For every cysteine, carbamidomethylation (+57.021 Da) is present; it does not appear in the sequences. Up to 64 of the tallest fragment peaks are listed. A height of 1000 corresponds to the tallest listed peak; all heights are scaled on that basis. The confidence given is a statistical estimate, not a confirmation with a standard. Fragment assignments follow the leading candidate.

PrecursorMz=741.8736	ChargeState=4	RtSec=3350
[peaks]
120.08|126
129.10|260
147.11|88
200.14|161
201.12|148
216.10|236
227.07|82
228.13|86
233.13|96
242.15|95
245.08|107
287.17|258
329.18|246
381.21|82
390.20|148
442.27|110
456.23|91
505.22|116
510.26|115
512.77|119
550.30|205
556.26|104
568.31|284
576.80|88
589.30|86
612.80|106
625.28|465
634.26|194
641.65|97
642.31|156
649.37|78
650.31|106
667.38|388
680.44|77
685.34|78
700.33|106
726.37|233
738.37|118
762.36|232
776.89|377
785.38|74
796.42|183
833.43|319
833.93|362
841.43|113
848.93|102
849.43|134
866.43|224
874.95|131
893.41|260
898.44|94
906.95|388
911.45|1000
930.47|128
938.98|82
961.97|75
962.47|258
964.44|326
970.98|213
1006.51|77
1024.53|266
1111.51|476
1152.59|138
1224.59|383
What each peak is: 147.11 y(1) +K, 390.20 y(3) +NE, 505.22 y(4) +D, 634.26 y(5) +E, 762.36 y(6) +K, 893.41 y(7) +M, 964.44 y(8) +A, 1111.51 y(9) +F, 556.26 y(9)++, 1224.59 y(10) +L, 612.80 y(10)++, 726.37 y(12)++ +NI, 776.89 y(13)++ +T, 833.43 y(14)++ +L, 906.95 y(15)++ +M[Oxidation], 970.98 y(16)++ +Q, 685.34 y(17)+++ +L, 200.14 b(2) +KA, 287.17 b(3) +S, 568.31 b(6) +PPS, 667.38 b(7) +V, 796.42 b(8) +E, 911.45 b(9) +D, 456.23 b(9)++, 1024.53 b(10) +L, 512.77 b(10)++, 1152.59 b(11) +Q, 576.80 b(11)++, 650.31 b(12)++ +M[Oxidation], 129.10 y(1)-H2O, 874.95 y(15)-CH4SO++, 938.98 y(16)-CH4SO++, 961.97 y(16)-H2O++, 962.47 y(16)-NH3++, 550.30 b(6)-H2O, 649.37 b(7)-H2O, 1006.51 b(10)-H2O, 216.10 int(TN), 227.07 int(ED-H2O), 228.13 int(NI), 242.15 int(LQ), 245.08 int(ED), 329.18 int(LTN), 381.21 int(PPSV), 442.27 int(LTNI), 510.26 int(PPSVE), 625.28 int(PPSVED), 120.08 imm F, 833.93 y(14)++ iso1
ID: KASPPSVEDLQM[Oxidation]LTNILFAMKEDNEK
Confidence: secure
Other contenders: none close
Modified residues: oxidation on M12 | Formula: C128H210N32O44S2 | Monoisotopic mass: 2963.4620 Da | Cleavages seen: 20 of 25 | Protein: Fasciculation and elongation protein zeta-1 (FEZ1, Q99689) | Residues: 351-376

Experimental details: The origin of the sample is Homo sapiens. Protease for the digest: trypsin. Dissociation method: HCD.